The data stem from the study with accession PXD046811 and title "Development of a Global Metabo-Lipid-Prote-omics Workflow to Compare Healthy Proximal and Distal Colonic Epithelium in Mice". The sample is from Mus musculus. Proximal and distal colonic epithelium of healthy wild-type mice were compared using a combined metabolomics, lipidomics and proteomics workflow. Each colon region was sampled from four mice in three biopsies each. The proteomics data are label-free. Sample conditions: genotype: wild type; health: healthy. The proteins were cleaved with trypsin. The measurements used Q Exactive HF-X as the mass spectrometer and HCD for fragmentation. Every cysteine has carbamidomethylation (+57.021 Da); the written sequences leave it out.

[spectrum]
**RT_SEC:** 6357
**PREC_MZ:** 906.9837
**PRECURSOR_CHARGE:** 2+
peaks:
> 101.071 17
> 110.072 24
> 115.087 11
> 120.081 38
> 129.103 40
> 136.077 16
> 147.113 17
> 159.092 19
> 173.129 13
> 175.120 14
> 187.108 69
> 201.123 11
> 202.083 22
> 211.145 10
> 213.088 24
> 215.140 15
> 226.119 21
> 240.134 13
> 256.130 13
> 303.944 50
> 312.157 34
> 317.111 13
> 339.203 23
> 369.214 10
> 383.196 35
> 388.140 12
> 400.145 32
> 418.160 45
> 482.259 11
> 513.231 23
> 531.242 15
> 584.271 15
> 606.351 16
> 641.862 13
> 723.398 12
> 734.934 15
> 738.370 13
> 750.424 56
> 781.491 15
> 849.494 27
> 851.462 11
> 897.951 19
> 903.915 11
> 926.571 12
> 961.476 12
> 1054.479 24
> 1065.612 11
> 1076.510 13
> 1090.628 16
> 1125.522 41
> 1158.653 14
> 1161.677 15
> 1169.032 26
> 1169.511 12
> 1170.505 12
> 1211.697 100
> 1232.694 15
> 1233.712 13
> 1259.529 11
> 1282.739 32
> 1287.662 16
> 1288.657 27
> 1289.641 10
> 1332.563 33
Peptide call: NSDTIAPWFHGILTLK
Assignment confidence: good
Mods: none | Molecular formula: C85H129N21O23 | Calculated monoisotopic mass: 1811.9570 Da | Precursor error: -2.3 ppm | Intensity explained: 35% | Cleavages seen: 7 of 15 | Species: Mus musculus | Observed mass: 1811.953 Da | Stretches of unproven order: N1-S2, P7-F9, H10-L15
Explained peaks:
y1: 147.113
y7: 781.491
y10: 1211.697
y10++: 606.351
y11: 1282.739
y11++: 641.862
b2: 202.083
b3: 317.111
b4: 418.160
b5: 531.242
y1-H2O: 129.103
b4-H2O: 400.145
b5-H2O: 513.231
b6-H2O: 584.271
internal PWFHGI: 738.370
imm(H): 110.072
imm(F): 120.081
imm(W): 159.092